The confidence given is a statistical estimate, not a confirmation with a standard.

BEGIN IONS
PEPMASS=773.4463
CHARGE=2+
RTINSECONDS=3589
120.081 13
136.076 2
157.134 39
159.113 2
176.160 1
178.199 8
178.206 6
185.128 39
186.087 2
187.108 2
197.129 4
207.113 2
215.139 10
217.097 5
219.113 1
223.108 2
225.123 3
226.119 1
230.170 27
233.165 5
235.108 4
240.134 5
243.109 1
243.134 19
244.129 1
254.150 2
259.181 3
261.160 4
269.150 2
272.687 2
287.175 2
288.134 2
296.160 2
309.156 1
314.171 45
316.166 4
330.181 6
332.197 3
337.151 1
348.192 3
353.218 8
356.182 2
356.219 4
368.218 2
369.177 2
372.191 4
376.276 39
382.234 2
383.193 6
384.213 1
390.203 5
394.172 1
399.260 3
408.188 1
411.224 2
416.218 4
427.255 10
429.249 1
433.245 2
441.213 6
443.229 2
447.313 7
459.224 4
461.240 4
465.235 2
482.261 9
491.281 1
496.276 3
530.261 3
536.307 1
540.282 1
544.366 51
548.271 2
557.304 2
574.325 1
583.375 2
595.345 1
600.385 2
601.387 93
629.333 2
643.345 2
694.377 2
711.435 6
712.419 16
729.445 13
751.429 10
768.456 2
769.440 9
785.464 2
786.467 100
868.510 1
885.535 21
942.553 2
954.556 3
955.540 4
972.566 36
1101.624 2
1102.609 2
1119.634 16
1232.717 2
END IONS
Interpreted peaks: y6 786.467, y4 601.387, y3 544.366, b3 314.171, b2 185.128, y1 376.276, a2 157.134, y8 972.566, intact tag 230.170, y7 885.535, internal-IE 243.134, y5-NH3 712.419, y9 1119.634, y5 729.445, immonium F 120.081, b4 427.255, internal-IE-CO 215.139, y6-NH3 769.440, y2 447.313, internal-LFS-H2O 330.181, internal-FS-H2O 217.097, internal-LF-CO 233.165, internal-ELF 390.203, internal-ELF-H2O 372.191, internal-IEL 356.219, internal-FS 235.108, internal-LF 261.160, y8-NH3 955.540, y8-H2O 954.556, a4 399.260, internal-IE-H2O 225.123, internal-LFS 348.192, internal-SV-CO 159.113, y9-NH3 1102.609, internal-SV 187.108, internal-GQ 186.087, y9-H2O 1101.624, y10 1232.717, b6-H2O 643.345, y4-H2O 583.375, b3-H2O 296.160, internal-FS-CO 207.113, internal-GQG 243.109, internal-GPA 226.119, b5 574.325, internal-SVG 244.129, y7-NH3 868.510
Sequence: AIELFSVGQGPAK[TMT6plex] 0.99
Modifications: a TMT 6/10/11-plex tag on K13
Molecular formula: C68[13C]4H117N16[15N]O20
Calculated mass: 1544.8765 Da
Precursor error: +1.0 ppm
Cleavages seen: 11 of 12
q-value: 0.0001
Organism: Mus musculus
Neutral mass: 1544.878 Da

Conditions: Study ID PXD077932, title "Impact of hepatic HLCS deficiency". Species sampled: Mus musculus. The sample: run type: fraction series; material: liver; genotype: Hlcs floxed; time: 24 h fasted; tmt mix: eGFP-injected control and iCre-injected Hlcs liver knockout; fraction: 4. Enzymatic digestion was performed using trypsin. Note that the data were acquired on Orbitrap Fusion Lumos with HCD fragmentation.